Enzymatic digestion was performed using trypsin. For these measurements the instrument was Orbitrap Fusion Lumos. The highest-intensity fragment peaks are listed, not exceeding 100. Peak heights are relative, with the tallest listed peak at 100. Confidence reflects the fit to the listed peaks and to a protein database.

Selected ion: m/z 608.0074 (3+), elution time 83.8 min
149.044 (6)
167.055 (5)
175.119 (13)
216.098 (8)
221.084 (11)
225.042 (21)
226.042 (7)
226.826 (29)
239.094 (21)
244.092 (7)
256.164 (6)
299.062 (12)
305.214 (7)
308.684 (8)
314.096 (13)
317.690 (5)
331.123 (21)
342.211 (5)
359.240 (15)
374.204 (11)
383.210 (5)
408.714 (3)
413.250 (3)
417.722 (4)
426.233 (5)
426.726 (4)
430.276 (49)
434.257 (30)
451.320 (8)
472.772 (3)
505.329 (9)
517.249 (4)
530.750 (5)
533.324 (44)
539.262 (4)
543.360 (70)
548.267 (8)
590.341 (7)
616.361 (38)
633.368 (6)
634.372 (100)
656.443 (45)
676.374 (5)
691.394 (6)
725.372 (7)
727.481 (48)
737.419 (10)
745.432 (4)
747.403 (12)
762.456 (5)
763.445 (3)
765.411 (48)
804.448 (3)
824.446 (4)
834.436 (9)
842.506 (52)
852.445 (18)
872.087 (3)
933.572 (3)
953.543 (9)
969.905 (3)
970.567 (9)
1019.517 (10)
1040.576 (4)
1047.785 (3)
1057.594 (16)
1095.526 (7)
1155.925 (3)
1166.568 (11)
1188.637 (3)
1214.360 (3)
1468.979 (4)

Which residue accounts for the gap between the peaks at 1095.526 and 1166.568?
The spacing comes out at 71.042. That corresponds to alanine (A), residue mass 71.037.

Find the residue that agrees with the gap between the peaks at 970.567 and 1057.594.
Gap: 87.027 | Match: serine (S) | Residue mass: 87.032

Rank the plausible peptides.
(+304.21)-EVTMSQDALLAALR
Estimated confidence: 0.99

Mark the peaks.
175.119 y1
216.098 int(SQ)
244.092 int(QD)
256.164 int(LAA)
305.214 intact tag
331.123 int(SQD)
342.211 y3-17
359.240 y3
413.250 y4-17
430.276 y4
434.257 b1
505.329 a2
533.324 b2
543.360 y5
616.361 b3-18
634.372 b3
656.443 y6
727.481 y7
737.419 a4
747.403 b4-18
765.411 b4
824.446 a5
834.436 b5-18
842.506 y8
852.445 b5
953.543 y9-17
970.567 y9
1040.576 y10-17
1057.594 y10
1095.526 b7
1166.568 b8
1188.637 y11

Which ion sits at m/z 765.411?
It is b4 at m/z 765.411: the first 4 residues (EVTM), charge 1+.